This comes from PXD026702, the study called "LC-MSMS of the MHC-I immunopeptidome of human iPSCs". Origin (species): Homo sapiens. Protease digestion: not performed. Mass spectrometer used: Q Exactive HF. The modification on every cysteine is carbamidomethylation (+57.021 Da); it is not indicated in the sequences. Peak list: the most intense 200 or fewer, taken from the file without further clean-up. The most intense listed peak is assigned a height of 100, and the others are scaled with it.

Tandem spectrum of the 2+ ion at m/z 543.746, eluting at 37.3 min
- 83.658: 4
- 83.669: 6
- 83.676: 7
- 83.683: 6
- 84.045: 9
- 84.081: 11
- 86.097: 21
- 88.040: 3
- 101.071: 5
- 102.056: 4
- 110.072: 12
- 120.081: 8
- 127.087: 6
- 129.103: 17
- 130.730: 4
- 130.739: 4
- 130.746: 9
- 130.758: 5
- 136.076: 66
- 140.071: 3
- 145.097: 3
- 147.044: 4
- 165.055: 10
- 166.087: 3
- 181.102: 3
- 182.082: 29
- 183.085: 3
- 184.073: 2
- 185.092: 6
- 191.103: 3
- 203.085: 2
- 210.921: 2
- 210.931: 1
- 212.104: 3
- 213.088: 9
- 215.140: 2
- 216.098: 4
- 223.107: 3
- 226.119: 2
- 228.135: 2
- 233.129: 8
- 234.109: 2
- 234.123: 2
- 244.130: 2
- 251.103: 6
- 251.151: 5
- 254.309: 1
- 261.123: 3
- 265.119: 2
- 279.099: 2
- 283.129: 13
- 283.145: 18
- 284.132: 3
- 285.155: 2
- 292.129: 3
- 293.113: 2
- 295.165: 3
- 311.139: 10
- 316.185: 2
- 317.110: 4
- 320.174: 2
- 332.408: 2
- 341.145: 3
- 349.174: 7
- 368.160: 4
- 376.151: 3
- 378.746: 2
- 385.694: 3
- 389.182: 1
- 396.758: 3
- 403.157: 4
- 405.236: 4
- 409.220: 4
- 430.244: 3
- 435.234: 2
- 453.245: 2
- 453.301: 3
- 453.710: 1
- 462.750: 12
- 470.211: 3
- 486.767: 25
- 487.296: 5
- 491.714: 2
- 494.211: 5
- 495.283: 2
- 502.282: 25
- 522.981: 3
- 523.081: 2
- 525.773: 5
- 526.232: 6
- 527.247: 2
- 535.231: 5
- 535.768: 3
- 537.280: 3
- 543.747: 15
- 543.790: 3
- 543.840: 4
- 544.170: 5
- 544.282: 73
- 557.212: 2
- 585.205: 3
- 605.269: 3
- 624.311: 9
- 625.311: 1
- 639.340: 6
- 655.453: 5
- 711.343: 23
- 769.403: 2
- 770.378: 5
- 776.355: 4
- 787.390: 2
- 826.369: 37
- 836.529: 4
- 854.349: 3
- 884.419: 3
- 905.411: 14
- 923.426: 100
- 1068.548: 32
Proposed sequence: YPDSSQSRF, 99%
Modified residues: none; Elemental formula: C47H67N13O17; Calculated monoisotopic mass: 1085.4778 Da; Backbone bonds with an ion: 7 of 8; Source protein: E3 ubiquitin-protein ligase RNF139 (RNF139, Q8WU17); Observed mass: 1085.477 Da
Interpreted peaks: 84.045 is immonium Q-NH3; 88.040 is immonium D; 101.071 is immonium Q; 120.081 is immonium F; 136.076 is immonium Y; 166.087 is y1; 233.129 is a2; 261.123 is b2; 376.151 is b3; 409.220 is y3; 535.231 is parent-NH3 2+; 537.280 is y4; 543.747 is parent 2+; 624.311 is y5; 625.311 is y5 13C; 711.343 is y6; 826.369 is y7; 905.411 is y8-H2O; 923.426 is y8